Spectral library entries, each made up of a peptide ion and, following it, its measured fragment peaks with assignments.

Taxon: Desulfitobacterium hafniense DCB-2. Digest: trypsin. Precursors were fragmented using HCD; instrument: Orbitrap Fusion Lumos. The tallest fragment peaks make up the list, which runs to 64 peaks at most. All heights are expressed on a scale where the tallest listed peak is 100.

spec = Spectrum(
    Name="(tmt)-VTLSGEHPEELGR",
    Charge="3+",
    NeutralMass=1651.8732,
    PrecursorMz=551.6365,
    m_z=np.array([102.056,110.072,158.094,175.121,187.073,187.146,199.110,215.116,215.141,221.105,227.105,230.172,232.143,235.121,259.095,267.111,301.247,306.703,324.133,328.201,329.242,345.228,350.688,356.149,386.264,410.213,411.166,419.218,430.291,454.268,456.261,463.274,468.266,469.234,474.272,477.271,515.381,525.365,543.376,545.968,585.305,590.320,590.822,603.315,612.398,630.409,640.336,654.842,655.343,659.436,669.420,682.358,683.343,687.431,700.369,788.479,798.464,816.474,837.429,925.539,953.534,1023.495,1024.498,1110.527]),
    abundance=np.array([3,60,4,8,1,2,6,4,2,3,8,8,3,2,1,2,5,2,2,2,11,11,12,12,2,3,2,4,13,2,2,2,2,3,16,8,3,2,12,3,3,2,2,20,2,12,2,2,3,2,4,2,4,25,100,31,2,60,6,4,5,2,2,4]),
    assignment=["Imm-E","Imm-H","y1-NH3","y1","int. GE","int. TL-CO","int. PE-CO","y2-NH3","int. TL","","int. PE","intact tag","y2","int. HP","int. EE","int. EH","a1","","int. GEH","y3-NH3","b1","y3","y6^2+","int. PEE","","y7-H2O^2+","int. SGEH","y7^2+","b2","","y4-H2O","","b7-H2O^2+","int. PEEL","y4","b7^2+","a3","b3-H2O","b3","","y5-H2O","b9^2+","b9^2+ isotope","y5","b4-H2O","b4","","b10^2+","b10^2+ isotope","a5","b5-H2O","y6-H2O","y6-NH3","b5","y6","a6","b6-H2O","b6","y7","a7","b7","y9","y9 isotope","y10"]
)
Estimated probability: 99%

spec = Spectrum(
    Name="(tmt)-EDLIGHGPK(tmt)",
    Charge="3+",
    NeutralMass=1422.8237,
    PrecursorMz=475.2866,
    m_z=np.array([110.072,120.082,122.073,132.046,150.068,156.079,157.078,158.062,167.095,175.089,176.162,178.063,188.162,195.090,230.173,237.171,252.112,257.174,304.148,315.206,331.222,331.258,334.212,345.205,359.217,359.253,362.723,372.228,376.243,376.280,386.265,402.260,433.756,447.753,469.284,469.619,473.243,473.335,495.321,512.346,513.341,530.357,533.283,543.268,559.336,561.279,587.331,633.864,660.411,667.417,672.421,700.416,713.448,717.443,724.439,729.443,735.359,745.344,757.438,763.355,764.358,866.504,882.429,883.432]),
    abundance=np.array([100,15,2,2,3,2,3,4,21,17,2,4,3,22,42,6,4,12,5,2,5,2,13,18,12,2,3,3,2,74,3,7,7,4,3,5,2,60,2,4,19,94,6,5,12,17,79,2,3,4,10,33,3,2,8,3,4,2,79,8,8,2,2,3]),
    assignment=["Imm-H","","","","","","","","int. GH-CO","","","","","int. GH","intact tag","y2^2+","int. GHG","","","","a1","","y4^2+","","b1","y1-NH3","y5^2+","","","y1","","","","b6^2+","prec-H2O^3+","prec-H2O^3+ isotope","","y2","","y3-H2O","","y3","","","a3","","b3","","","y4","a4","b4","","","y5","a5","","","b5","","","","",""]
)
Estimated probability: 99%

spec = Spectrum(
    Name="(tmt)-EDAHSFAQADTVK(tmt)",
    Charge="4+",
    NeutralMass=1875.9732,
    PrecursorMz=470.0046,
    m_z=np.array([101.072,110.072,120.082,136.077,171.078,173.130,175.121,178.252,183.078,200.105,201.125,207.115,212.105,217.084,219.115,226.120,229.169,230.172,235.110,273.215,300.243,301.210,318.237,327.677,328.239,341.675,371.194,376.186,376.279,385.191,386.263,399.313,426.213,427.308,435.723,442.213,444.729,449.721,458.726,474.244,475.349,485.241,489.364,494.245,502.758,517.287,544.277,545.282,549.769,558.275,563.344,571.284,576.398,585.286,651.307,651.809,654.347,673.415,682.342,691.426,751.363,769.375,916.447,987.483]),
    abundance=np.array([6,25,9,8,3,9,4,17,2,4,3,4,10,4,3,3,4,25,6,3,5,3,3,11,20,27,11,29,100,49,2,5,3,40,12,3,11,17,14,27,25,3,3,25,10,4,3,29,3,10,3,4,13,3,4,4,4,3,12,4,5,7,3,5]),
    assignment=["Imm-Q","Imm-H","Imm-F","","","int. TV-CO","","","","int. AQ","int. TV","int. SF-CO","","int. DT","int. FA","","","intact tag","int. SF","","","","","","","b4^2+","","b5-H2O^2+","y1","b5^2+","","","","","","","","b6-H2O^2+","b6^2+","b2","y2","b7-H2O^2+","","b7^2+","","a3","","b3","","b8^2+","","","y3","b9-NH3^2+","b10^2+","b10^2+ isotope","a4","y4-H2O","b4","y4","b12^2+","b5","b6","b7"]
)
Estimated probability: 99%

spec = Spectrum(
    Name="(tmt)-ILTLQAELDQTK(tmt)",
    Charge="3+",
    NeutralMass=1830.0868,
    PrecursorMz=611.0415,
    m_z=np.array([101.072,102.056,133.062,155.083,173.094,183.078,197.130,200.105,201.089,215.141,225.125,229.120,230.172,242.152,244.095,270.194,285.679,294.192,315.263,326.737,329.149,335.742,340.154,343.258,376.280,379.738,399.772,428.265,435.291,456.343,459.318,477.328,513.365,529.396,539.381,557.392,570.351,587.377,588.362,605.388,626.450,642.482,650.341,652.466,670.477,687.503,702.405,703.393,720.416,749.411,758.469,770.541,798.536,815.490,833.501,862.496,869.574,944.534,962.544,970.623,981.592,998.618,1033.582,1227.733]),
    abundance=np.array([12,6,3,5,5,3,6,3,15,6,4,4,32,7,5,3,3,7,9,16,3,7,3,22,56,3,7,4,7,32,5,62,8,4,38,100,4,8,28,40,4,8,6,15,66,11,9,5,54,7,3,8,58,4,18,4,31,4,5,5,4,31,5,3]),
    assignment=["Imm-Q","Imm-E","","","int. AE-CO","int. AE-H2O","int. LT-H2O","int. QA","int. AE","int. LT","","int. LD","intact tag","int. LQ","int. DQ","","","y3-H2O^2+","a1","","int. QAE","","","b1","y1","","","","","b2","y2-H2O","y2","","a3","b3-H2O","b3","","y3-H2O","y3-NH3","y3","","a4","","b4-H2O","b4","","y4-H2O","y4-NH3","y4","","","a5","b5","y5-H2O","y5","","b6","y6-H2O","y6","a7","b7-NH3","b7","y7",""]
)
Estimated probability: 99%

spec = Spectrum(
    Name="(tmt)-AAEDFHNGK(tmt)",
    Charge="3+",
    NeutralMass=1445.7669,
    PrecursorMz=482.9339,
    m_z=np.array([102.056,110.072,110.075,110.077,120.082,155.094,166.063,174.056,188.161,207.089,212.120,230.172,235.085,241.160,252.111,255.158,257.142,268.111,273.215,285.137,301.210,305.682,319.680,334.193,342.707,344.253,372.248,376.280,384.202,416.242,427.726,433.302,436.731,443.286,450.729,463.312,473.297,477.259,481.313,501.292,509.309,512.308,513.292,518.319,529.335,530.319,544.335,547.346,558.314,598.310,615.318,616.320,636.822,645.833,664.357,667.380,681.384,684.406,735.395,763.390,784.422,792.417,810.427,939.471]),
    abundance=np.array([2,55,1,1,12,1,2,2,1,1,1,18,1,5,4,6,3,3,4,8,9,1,3,5,8,4,19,9,2,1,2,28,1,1,2,7,3,2,3,11,6,1,3,3,1,9,6,50,4,1,2,100,1,1,2,1,4,4,12,25,1,1,3,2]),
    assignment=["Imm-E","Imm-H","","","Imm-F","","","","","","","intact tag","","","int. HN","","int. FH-CO","","a1","int. FH","b1","","","y4-NH3^2+","y4^2+","a2","b2","y1","","y5^2+","","y2","","","b6^2+","","a3","prec-NH3^3+","","b3","","","","","y3-H2O","y3-NH3","","y3","","b4-H2O","","b4","","","","y4-NH3","","y4","a5","b5","","","",""]
)
Estimated probability: 99%